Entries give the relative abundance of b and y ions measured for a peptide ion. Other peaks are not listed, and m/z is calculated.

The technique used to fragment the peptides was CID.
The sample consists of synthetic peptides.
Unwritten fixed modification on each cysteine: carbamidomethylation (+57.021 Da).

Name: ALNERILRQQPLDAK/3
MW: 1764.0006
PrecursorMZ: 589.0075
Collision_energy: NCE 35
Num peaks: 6
218.150 10 y2
611.854 3 b10^2
669.404 2 y11^2
716.923 3 b12^2
774.436 100 b13^2
810.483 13 b7

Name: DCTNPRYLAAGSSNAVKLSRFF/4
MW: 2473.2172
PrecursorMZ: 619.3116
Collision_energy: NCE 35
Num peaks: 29
276.065 4 b2
399.237 2 y6^2
454.190 1 b7^2
461.917 2 y13^3
485.597 1 y14^3
510.732 12 b8^2
523.291 2 y15^3
546.251 19 b9^2
556.288 1 y4
581.769 7 b10^2
584.827 2 y10^2
588.208 2 b5
602.625 1 b17^3
628.343 4 y11^2
629.679 2 y17^3
656.854 30 y12^2
662.030 58 y18^3
669.372 2 y5
692.373 21 y13^2
700.045 27 y19^3
727.891 25 y14^2
733.727 100 y20^3
744.309 2 b6
770.387 3 b21^3
784.433 4 y15^2
797.467 7 y6
865.965 4 y16^2
907.373 2 b7
1020.457 2 b8

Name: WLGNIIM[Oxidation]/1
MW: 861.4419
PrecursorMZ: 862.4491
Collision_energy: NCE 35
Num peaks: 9
279.137 13 y2
300.171 7 b2
392.221 3 y3
471.235 27 b4
506.264 3 y4
563.286 26 y5
584.319 100 b5
676.370 12 y6
697.403 78 b6

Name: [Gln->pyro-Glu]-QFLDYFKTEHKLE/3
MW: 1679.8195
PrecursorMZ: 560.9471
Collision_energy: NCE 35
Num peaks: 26
259.108 2 b2
261.145 3 y2
263.653 3 y4^2
328.174 1 y5^2
372.192 8 b3
378.698 6 y6^2
389.239 3 y3
442.745 15 y7^2
463.226 2 b7^2
487.219 19 b4
513.750 3 b8^2
516.280 44 y8^2
526.298 13 y4
578.271 1 b9^2
597.811 69 y9^2
646.801 20 b10^2
650.282 5 b5
655.341 100 y5
710.848 4 b11^2
711.867 25 y11^2
756.389 8 y6
767.390 13 b12^2
785.401 2 y12^2
797.350 2 b6
884.484 2 y7
1155.536 1 b9

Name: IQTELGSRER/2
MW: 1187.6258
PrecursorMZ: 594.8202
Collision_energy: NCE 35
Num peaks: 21
175.119 9 y1
242.150 12 b2
302.662 2 y5^2
304.162 5 y2
343.198 5 b3
359.204 29 y6^2
423.725 3 y7^2
443.243 2 b8^2
460.263 2 y3
472.240 6 b4
474.249 17 y8^2
538.278 16 y9^2
547.295 8 y4
585.324 100 b5
604.316 9 y5
717.400 15 y6
729.378 2 b7
846.443 3 y7
885.479 8 b8
947.490 12 y8
1014.521 29 b9

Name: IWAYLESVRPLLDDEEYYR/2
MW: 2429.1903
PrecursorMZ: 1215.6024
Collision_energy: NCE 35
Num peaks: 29
371.208 2 b3
501.246 25 y3
534.271 2 b4
630.288 22 y4
647.355 2 b5
734.857 3 y11^2
759.331 97 y5
776.398 3 b6
784.391 2 y12^2
827.907 31 y13^2
863.430 1 b7
874.358 100 y6
892.429 4 y14^2
948.971 2 y15^2
962.498 1 b8
989.385 11 y7
1066.021 5 y17^2
1102.469 8 y8
1118.599 27 b9
1159.060 1 y18^2
1312.606 49 y10
1328.736 3 b11
1441.820 7 b12
1556.847 85 b13
1654.807 4 y13
1671.874 70 b14
1783.850 1 y14
1800.917 10 b15
1929.959 9 b16

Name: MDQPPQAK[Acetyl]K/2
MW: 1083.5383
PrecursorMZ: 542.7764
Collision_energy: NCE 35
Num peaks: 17
247.075 5 b2
307.187 4 y5^2
317.218 3 y2
355.713 3 y6^2
375.133 29 b3
388.255 6 y3
419.743 10 y7^2
472.186 2 b4
477.256 3 y8^2
516.314 2 y4
613.367 10 y5
697.297 3 b6
710.420 100 y6
768.334 1 b7
838.478 2 y7
938.440 6 b8
953.505 2 y8

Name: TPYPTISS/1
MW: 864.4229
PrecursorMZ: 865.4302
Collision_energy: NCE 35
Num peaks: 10
306.166 3 y3
362.171 12 b3
407.214 1 y4
459.224 3 b4
504.266 100 y5
560.271 8 b5
667.330 70 y6
673.356 59 b6
760.388 15 b7
764.383 9 y7

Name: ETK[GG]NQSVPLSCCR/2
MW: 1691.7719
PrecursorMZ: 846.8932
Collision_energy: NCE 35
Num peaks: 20
335.150 1 y2
473.235 1 b3
495.180 3 y3
556.291 5 b9^2
582.212 10 y4
679.822 2 b11^2
695.296 1 y5
715.337 2 b5
731.848 8 y11^2
782.372 3 y12^2
792.349 100 y6
802.369 2 b6
891.418 7 y7
901.437 20 b7
978.450 7 y8
1106.508 3 y9
1111.574 3 b9
1198.606 1 b10
1220.551 4 y10
1518.667 2 b12

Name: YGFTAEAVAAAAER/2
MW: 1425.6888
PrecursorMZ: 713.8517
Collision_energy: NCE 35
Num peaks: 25
221.092 2 b2
304.162 7 y2
368.160 6 b3
375.199 27 y3
446.236 52 y4
469.208 9 b4
517.273 73 y5
540.245 17 b5
588.310 100 y6
603.809 6 y12^2
669.288 19 b6
687.378 60 y7
740.325 19 b7
758.416 64 y8
839.393 38 b8
887.458 76 y9
910.430 38 b9
958.495 44 y10
981.468 31 b10
1052.505 23 b11
1059.543 32 y11
1123.542 8 b12
1206.611 2 y12
1252.584 4 b13
1263.633 2 y13

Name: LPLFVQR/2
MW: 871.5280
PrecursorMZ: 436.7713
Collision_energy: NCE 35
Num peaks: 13
175.119 9 y1
211.144 13 b2
303.178 4 y2
324.228 6 b3
331.703 6 y5^2
380.229 100 y6^2
402.246 16 y3
471.297 4 b4
549.314 19 y4
570.365 2 b5
662.398 27 y5
698.424 3 b6
759.451 7 y6